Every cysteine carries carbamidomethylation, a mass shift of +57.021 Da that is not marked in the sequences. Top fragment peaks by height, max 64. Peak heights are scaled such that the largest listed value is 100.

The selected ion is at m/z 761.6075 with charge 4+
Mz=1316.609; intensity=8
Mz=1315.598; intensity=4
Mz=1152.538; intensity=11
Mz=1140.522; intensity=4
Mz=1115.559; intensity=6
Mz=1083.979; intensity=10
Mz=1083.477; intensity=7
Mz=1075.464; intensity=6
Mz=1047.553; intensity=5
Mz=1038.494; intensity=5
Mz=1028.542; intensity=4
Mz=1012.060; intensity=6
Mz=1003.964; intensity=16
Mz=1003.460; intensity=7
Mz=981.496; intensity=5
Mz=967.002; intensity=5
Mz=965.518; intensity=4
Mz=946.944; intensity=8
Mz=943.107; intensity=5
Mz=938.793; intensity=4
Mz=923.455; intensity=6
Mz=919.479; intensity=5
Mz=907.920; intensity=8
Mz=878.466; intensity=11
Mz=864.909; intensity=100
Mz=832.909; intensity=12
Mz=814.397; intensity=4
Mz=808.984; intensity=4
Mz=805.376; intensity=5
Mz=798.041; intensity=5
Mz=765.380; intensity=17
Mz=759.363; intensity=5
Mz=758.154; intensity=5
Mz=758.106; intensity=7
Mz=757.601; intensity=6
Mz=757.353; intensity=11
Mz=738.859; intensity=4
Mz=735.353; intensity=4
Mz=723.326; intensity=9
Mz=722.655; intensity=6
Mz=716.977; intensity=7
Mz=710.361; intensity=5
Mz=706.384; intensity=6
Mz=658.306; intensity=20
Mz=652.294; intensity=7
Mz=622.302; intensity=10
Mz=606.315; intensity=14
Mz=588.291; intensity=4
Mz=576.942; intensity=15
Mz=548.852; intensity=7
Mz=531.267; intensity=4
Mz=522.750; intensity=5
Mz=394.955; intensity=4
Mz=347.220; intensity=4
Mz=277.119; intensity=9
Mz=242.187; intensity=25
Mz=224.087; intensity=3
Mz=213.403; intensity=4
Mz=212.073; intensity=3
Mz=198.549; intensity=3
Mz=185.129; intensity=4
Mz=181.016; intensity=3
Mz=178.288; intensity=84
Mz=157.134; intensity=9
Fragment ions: 576.942: y17+++, 652.294: b6, 658.306: b11++, 722.655: y20+++, 757.353: p-NH3++++, 757.601: p-NH3++++ M+1, 759.363: y15++, 765.380: b7, 798.041: y22+++, 832.909: y17-CH4SO++, 864.909: y17++, 878.466: b8, 1003.460: y19++, 1003.964: y19++ M+1, 1038.494: b9, 1083.477: y20++, 1083.979: y20++ M+1, 1115.559: y11, 1152.538: b10, 1315.598: b11
Peptide: SGKYDTIICNYPNGDMVGHTGVM(+15.99)EAAVK, probable
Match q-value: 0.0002
Source protein: 2,3-bisphosphoglycerate-independent phosphoglycerate mutase (gpmI, Q8XDE9)
Protein's organism: Escherichia coli
Residues whose order the peaks leave open: S1-T6, P12-N13, G14-V17, G18-K28

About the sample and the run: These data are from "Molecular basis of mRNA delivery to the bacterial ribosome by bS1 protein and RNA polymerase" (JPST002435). The sample originates from Escherichia coli. Recorded for this sample: fraction: peptide SEC fraction 7. Protease used: trypsin. The instrument in this experiment was Orbitrap Fusion Lumos; ions were fragmented by HCD.